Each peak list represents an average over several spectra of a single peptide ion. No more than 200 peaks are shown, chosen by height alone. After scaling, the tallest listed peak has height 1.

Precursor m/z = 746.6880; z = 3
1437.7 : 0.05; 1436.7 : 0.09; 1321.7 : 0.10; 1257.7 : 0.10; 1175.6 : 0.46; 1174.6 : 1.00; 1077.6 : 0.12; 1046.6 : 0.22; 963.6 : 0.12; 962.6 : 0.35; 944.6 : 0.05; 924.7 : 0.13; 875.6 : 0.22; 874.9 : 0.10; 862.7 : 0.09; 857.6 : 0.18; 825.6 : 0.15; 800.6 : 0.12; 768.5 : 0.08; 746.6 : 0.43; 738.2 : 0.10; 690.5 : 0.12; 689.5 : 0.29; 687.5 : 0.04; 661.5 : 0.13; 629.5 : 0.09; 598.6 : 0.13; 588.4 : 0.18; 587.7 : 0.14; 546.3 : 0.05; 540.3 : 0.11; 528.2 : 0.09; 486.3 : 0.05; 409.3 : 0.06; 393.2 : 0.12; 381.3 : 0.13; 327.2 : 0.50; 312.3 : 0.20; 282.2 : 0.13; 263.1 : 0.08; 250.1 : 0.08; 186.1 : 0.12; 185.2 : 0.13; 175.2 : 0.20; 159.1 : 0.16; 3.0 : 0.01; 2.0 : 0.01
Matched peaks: 175.2: y1, 312.3: y2, 327.2: b3, 409.3: b4-NH3, 587.7: y10^2+, 588.4: y4, 661.5: y11^2+, 689.5: y5, 690.5: y5 13C, 800.6: y13^2+, 857.6: y14^2+, 875.6: y7, 944.6: y8-H2O, 962.6: y8, 963.6: y8 13C, 1046.6: b9-H2O, 1077.6: y9, 1174.6: y10, 1175.6: y10 13C, 1321.7: y11, 1436.7: y12, 1437.7: y12 13C
Interpretation: VNIVVNYDM[Oxidation]PDSADTYLHR - 99%
PTMs: oxidation on M9
Formula: C97H148N26O33S
Calculated monoisotopic mass: 2237.0423 Da
Bond coverage: 13 of 18
Order taken from the database: V1-I3, A13-D14, Y16-L17

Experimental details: The sample originates from Zea mays. Fragmentation method: HCD. MS2 resolution: low (0.5 m/z tolerance).